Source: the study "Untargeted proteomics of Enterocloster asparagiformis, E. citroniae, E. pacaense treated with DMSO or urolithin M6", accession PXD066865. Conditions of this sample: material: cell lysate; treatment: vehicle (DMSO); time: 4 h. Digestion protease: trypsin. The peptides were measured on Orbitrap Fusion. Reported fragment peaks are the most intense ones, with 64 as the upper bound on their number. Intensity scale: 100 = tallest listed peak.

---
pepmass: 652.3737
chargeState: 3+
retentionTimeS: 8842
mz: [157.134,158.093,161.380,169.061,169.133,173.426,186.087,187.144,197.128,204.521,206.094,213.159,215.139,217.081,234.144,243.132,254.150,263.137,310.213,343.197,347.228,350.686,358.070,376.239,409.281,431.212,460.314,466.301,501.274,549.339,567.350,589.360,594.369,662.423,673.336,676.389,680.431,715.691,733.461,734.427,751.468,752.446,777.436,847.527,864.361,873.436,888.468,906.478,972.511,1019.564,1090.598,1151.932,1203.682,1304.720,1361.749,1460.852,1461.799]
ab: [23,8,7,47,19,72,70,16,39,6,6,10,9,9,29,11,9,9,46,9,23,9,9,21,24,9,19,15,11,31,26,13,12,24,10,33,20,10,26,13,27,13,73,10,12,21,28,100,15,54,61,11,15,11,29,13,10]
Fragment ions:
m/z 234.144: y2 +SK
m/z 347.228: y3 +L
m/z 460.314: y4 +L
m/z 589.360: y5 +E
m/z 676.389: y6 +S
m/z 777.436: y7 +T
m/z 906.478: y8 +E
m/z 1019.564: y9 +I
m/z 1090.598: y10 +A
m/z 1203.682: y11 +I
m/z 1304.720: y12 +T
m/z 1361.749: y13 +G
m/z 186.087: b2 +GQ
m/z 594.369: b6
m/z 888.468: y8-H2O
m/z 501.274: y9-H2O^2+
m/z 169.061: b2-NH3
m/z 734.427: b8-H2O
m/z 158.093: a2
m/z 169.133: int(PV-CO)
m/z 187.144: int(TI-CO)
m/z 197.128: int(PV)
m/z 213.159: int(VL)
m/z 215.139: int(TI)
m/z 217.081: int(SE)
m/z 243.132: int(IE)
m/z 310.213: int(PVL)
m/z 343.197: int(GTIA)
m/z 409.281: int(PVLV)
m/z 431.212: int(IETS)
m/z 466.301: int(PVLVG)
m/z 567.350: int(PVLVGT)
Proposed peptide: GQPVLVGTIAIETSELLSK
Certainty: 0.99
PTMs: none
Mass error: +0.3 ppm
Bonds covered: 13 of 18
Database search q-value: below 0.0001